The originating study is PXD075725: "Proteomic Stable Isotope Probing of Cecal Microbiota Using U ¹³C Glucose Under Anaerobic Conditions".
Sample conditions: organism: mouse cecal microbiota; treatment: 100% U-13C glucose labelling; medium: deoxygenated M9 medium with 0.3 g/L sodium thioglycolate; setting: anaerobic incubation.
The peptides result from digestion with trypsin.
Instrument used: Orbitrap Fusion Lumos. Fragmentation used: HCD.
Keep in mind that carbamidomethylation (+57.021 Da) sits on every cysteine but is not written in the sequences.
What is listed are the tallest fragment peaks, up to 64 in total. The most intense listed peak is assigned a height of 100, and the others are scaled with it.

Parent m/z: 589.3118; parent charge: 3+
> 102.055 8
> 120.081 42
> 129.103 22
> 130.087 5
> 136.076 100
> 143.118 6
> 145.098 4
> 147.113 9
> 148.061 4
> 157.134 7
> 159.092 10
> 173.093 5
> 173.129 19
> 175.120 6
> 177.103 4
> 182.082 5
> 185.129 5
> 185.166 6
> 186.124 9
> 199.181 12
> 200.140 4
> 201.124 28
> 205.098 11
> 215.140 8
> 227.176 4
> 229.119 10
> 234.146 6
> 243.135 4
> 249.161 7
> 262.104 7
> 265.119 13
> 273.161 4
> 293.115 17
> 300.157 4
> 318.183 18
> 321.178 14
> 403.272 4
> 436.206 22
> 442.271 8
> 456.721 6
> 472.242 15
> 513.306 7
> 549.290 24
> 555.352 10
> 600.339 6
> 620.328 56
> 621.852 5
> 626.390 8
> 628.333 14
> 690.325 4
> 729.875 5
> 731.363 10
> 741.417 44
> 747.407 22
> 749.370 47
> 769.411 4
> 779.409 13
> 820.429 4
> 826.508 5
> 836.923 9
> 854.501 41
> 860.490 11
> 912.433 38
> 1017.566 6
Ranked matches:
#1 DLAKAELLYEAIDSSK [99%]
Theoretical neutral mass: 1764.9145 Da; Error: -0.6 ppm; Cleavages seen: 12 of 15
Marked peaks:
immonium E: 102.055
y1-H2O: 129.103
y1-NH3: 130.087
immonium Y: 136.076
y1: 147.113
internal LA-CO: 157.134
internal LA: 185.129
internal LL-CO: 199.181
internal AK: 200.140
a2: 201.124
internal EL-CO: 215.140
internal LL: 227.176
b2: 229.119
y2: 234.146
internal EL: 243.135
internal YE-CO: 265.119
internal YE: 293.115
b3: 300.157
y3: 321.178
y4: 436.206
internal KAEL: 442.271
y8(2+): 456.721
y5: 549.290
a6: 600.339
y6: 620.328
b6: 628.333
y7-H2O: 731.363
b7: 741.417
y7: 749.370
y14(2+): 769.411
a8: 826.508
b8: 854.501
y8: 912.433
b9: 1017.566